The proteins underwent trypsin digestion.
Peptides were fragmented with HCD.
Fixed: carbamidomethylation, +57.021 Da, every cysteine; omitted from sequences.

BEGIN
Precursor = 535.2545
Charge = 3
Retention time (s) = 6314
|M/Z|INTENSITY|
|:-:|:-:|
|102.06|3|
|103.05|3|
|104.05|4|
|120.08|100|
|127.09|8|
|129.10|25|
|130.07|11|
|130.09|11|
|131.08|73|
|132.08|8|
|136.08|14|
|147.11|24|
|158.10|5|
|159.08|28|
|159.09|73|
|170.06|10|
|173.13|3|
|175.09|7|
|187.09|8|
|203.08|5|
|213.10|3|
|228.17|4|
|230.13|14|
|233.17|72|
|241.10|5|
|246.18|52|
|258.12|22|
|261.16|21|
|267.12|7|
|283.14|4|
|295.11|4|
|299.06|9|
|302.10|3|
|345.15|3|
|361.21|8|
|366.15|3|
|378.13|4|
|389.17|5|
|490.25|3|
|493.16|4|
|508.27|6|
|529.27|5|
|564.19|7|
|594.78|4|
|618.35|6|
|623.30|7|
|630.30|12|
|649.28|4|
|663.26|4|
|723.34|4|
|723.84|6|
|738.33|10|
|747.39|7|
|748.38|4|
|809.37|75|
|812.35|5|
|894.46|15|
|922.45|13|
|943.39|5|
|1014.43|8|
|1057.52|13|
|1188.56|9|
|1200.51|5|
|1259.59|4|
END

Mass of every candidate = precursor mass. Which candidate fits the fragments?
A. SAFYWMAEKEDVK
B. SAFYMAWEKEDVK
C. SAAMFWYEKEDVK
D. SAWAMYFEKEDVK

Candidate D.

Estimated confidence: very high
Peak annotations: Imm-E (102.06); Imm-M (104.05); Imm-F (120.08); y1-H2O (129.10); y1-NH3 (130.09); a2 (131.08); Imm-Y (136.08); y1 (147.11); b2 (159.08); Imm-W (159.09); AM-CO internal (175.09); AM internal (203.08); y2-H2O (228.17); AW-CO internal (230.13); y2 (246.18); AW internal (258.12); MY-CO internal (267.12); MY internal (295.11); b3 (345.15); y3 (361.21); AMY internal (366.15); WAM internal (389.17); y4 (490.25); y8++ (529.27); y9++ (594.78); y5 (618.35); y10++ (630.30); y11++ (723.34); y11++ M+1 (723.84); y6 (747.39); y7 (894.46); y8 (1057.52); y9 (1188.56); y10 (1259.59)